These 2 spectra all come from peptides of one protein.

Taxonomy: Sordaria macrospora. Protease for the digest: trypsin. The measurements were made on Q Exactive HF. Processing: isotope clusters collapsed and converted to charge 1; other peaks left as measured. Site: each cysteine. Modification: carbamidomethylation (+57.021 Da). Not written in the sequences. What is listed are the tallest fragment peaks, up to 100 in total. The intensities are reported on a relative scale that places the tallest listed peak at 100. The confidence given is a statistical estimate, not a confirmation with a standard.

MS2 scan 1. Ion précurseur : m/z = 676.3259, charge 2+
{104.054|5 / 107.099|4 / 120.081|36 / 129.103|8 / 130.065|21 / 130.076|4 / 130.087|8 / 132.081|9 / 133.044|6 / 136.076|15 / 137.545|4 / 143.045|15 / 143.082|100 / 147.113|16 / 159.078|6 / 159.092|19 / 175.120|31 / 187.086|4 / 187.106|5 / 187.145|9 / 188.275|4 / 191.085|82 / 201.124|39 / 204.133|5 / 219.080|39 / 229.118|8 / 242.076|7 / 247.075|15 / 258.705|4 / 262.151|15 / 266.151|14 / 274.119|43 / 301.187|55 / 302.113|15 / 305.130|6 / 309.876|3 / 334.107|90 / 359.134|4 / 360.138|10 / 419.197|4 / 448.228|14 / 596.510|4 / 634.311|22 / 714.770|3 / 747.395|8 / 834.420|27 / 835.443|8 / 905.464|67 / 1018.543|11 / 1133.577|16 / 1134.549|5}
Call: SMDIASLWWSR, 99%
Peaks accounted for: {"b3": 334.107, "a2": 191.085, "y7": 905.464, "internal-WS": 274.119, "internal-SL": 201.124, "b2": 219.080, "y1": 175.120, "y6": 834.420, "y4": 634.311, "imm. W": 159.092, "y9": 1133.577, "y2": 262.151, "internal-MD": 247.075, "y3": 448.228, "y8": 1018.543, "internal-DI": 229.118, "y5": 747.395, "internal-AS": 159.078, "imm. M": 104.054}

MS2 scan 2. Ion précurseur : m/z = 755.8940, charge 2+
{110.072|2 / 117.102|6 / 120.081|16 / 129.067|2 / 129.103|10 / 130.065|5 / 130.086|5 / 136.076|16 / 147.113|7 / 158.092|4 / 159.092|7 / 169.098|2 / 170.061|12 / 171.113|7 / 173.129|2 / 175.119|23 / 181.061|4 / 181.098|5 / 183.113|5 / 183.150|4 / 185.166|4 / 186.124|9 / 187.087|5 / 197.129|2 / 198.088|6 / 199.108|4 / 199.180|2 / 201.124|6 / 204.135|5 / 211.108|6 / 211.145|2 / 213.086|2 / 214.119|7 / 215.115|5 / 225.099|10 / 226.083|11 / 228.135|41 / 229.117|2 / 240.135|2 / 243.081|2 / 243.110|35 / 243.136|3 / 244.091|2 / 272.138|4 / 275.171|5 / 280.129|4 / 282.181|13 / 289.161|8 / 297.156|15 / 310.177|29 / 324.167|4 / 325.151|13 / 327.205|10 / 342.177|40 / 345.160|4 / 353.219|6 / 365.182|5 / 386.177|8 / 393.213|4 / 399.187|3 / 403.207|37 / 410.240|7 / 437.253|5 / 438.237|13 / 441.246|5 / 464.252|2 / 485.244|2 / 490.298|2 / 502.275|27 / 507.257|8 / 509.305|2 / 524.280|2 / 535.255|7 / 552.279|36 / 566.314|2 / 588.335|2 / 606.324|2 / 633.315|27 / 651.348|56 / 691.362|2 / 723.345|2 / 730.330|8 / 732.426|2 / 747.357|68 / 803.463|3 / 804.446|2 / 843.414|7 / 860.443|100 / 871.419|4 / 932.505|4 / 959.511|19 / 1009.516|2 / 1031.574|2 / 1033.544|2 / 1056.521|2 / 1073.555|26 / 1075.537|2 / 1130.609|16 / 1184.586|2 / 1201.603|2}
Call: (-17.03)-QVVQNVINMVNNR, 99%
Peaks accounted for: {"y7": 860.443, "y6": 747.357, "b6": 651.348, "internal-VQ": 228.135, "internal-VQN": 342.177, "y3": 403.207, "b5": 552.279, "internal-QN": 243.110, "b3": 310.177, "y5": 633.315, "y4": 502.275, "y9": 1073.555, "y1": 175.119, "y8": 959.511, "b4": 438.237, "a3": 282.181, "internal-VVQ": 327.205, "internal-NV-CO": 186.124, "y2": 289.161, "y6-NH3": 730.330, "y3-NH3": 386.177, "y7-NH3": 843.414, "internal-NV": 214.119, "b5-NH3": 535.255, "a4": 410.240, "b2": 211.108, "a2": 183.113, "internal-VVQN": 441.246, "internal-QN-CO": 215.115, "y1-NH3": 158.092, "y2-NH3": 272.138, "internal-NMV": 345.160, "y10": 1201.603, "b9": 1009.516, "y9-NH3": 1056.521, "a5": 524.280, "y10-NH3": 1184.586, "y4-NH3": 485.244}

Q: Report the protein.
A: non-specific serine/threonine protein kinase (SMACR_02237, A0A8S8ZFS3).

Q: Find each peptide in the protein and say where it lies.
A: SMDIASLWWSR (732-742), QVVQNVINMVNNR (915-927).

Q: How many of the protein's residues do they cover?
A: Covered: 24 of 972 residues = 2%.